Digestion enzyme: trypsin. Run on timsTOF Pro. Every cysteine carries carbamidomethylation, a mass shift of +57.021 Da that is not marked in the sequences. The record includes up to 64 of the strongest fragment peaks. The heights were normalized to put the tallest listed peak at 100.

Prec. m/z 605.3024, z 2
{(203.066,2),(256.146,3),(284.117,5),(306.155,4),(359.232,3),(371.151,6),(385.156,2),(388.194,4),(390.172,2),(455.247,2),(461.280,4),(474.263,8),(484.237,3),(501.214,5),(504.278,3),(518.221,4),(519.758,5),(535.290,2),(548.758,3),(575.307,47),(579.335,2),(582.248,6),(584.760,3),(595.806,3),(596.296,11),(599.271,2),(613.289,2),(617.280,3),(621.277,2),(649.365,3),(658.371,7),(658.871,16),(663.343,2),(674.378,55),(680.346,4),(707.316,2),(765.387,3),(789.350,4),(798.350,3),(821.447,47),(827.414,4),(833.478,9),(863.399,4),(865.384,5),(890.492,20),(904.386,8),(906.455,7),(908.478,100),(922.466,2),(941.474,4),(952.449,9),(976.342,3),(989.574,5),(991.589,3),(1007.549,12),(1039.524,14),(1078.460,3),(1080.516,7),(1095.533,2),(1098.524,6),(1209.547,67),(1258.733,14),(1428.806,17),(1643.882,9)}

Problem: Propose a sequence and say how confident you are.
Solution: DSVSFVTDAIR (almost certain)

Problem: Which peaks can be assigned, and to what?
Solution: 203.07 b2 | 284.12 b3-H2O | 359.23 y3 | 371.15 b4-H2O | 474.26 y4 | 504.28 y9++ | 518.22 b5-H2O | 575.31 y5 | 596.30 precursor-H2O++ | 617.28 b6-H2O | 674.38 y6 | 821.45 y7 | 904.39 b9-H2O | 908.48 y8 | 1007.55 y9